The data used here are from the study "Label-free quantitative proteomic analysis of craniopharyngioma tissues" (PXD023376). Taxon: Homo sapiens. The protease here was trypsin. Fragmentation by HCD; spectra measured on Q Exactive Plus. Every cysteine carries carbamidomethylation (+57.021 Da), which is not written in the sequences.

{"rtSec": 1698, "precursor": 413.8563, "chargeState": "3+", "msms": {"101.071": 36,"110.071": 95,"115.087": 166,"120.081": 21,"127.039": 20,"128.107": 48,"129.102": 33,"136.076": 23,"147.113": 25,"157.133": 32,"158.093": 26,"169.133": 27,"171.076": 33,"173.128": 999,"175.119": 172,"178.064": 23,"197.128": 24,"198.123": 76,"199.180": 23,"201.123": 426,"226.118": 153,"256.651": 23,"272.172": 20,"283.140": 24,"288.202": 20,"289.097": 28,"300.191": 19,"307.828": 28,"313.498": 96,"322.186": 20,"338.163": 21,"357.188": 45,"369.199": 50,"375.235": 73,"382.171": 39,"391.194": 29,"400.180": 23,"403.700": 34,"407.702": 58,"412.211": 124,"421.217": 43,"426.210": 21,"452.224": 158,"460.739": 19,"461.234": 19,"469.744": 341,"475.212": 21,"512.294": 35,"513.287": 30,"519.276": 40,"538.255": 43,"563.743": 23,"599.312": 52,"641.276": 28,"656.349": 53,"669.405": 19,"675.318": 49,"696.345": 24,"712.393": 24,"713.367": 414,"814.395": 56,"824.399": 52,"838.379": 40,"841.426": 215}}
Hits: {"LCQYHFSER": 0.90}
Elemental formula: C54H78N16O16S
Theoretical neutral mass: 1238.5502 Da
Mass error: -2.6 ppm
Matched intensity: 12%
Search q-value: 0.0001
Measured neutral mass: 1238.547 Da
Order not fixed by the main ion series: C2-Q3, S7-E8
Peak labels: 175.12 y1, 391.19 y3, 538.26 y4, 675.32 y5, 338.16 y5++, 838.38 y6, 563.74 y8++, 158.09 y1-NH3, 475.21 y7-NH3++, 101.07 Imm-Q, 110.07 Imm-H, 120.08 Imm-F, 136.08 Imm-Y
Probably co-isolated: SIVPQGGSHSLR, 3+, precursor 413.23. Ions: 201.12 b2, 288.20 y2, 300.19 b3, 375.24 y3, 512.29 y4, 656.35 y6, 713.37 y7, 841.43 y8